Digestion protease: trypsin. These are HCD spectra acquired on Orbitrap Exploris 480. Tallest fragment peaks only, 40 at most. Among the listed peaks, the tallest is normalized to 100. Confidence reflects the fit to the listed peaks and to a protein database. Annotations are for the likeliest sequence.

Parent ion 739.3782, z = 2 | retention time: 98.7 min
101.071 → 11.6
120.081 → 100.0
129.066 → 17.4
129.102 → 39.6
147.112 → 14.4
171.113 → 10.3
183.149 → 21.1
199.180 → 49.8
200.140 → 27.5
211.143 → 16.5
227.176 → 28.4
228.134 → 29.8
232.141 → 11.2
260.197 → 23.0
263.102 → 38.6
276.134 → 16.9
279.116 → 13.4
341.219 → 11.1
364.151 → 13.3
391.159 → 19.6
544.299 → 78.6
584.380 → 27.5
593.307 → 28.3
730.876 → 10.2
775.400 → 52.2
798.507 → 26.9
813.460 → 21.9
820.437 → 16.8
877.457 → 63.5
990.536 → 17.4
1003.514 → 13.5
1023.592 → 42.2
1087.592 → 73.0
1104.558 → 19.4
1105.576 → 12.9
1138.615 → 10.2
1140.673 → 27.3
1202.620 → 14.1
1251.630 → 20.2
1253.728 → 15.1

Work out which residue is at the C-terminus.
It is arginine (R).

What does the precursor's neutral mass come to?
Neutral mass: 1476.742 Da; formula: (m/z − 1.00728) × 2.

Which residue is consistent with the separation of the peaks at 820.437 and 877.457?
The residue mass of glycine (G) is 57.021, which matches the gap of 57.020.

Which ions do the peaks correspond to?
a2	101.071
immonium F	120.081
b2	129.066
internal LG	171.113
internal PL-CO	183.149
internal NL-CO	200.140
internal PL	211.143
internal NL	228.134
y2	232.141
internal FD	263.102
b3	276.134
b4	391.159
y10 2+	544.299
y5	593.307
y8-CH4SO	813.460
y7	820.437
y8	877.457
y9	990.536
y10-CH4SO	1023.592
y10	1087.592
y11-CH4SO	1138.615
y11	1202.620

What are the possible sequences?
{"GAFDPLGNLTLM(+15.99)GR": 0.99}

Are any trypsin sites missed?
The peptide contains none.

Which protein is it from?
DUF1735 domain-containing protein (DWZ32_19125, A0AB37M8Z0, Bacteroides intestinalis), residues 609 to 622 (not unique: other genes encoding it, 1).

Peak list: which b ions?
b2, b3 and b4.

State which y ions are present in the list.
y2, y5, y7, y8, y9, y10 and y11.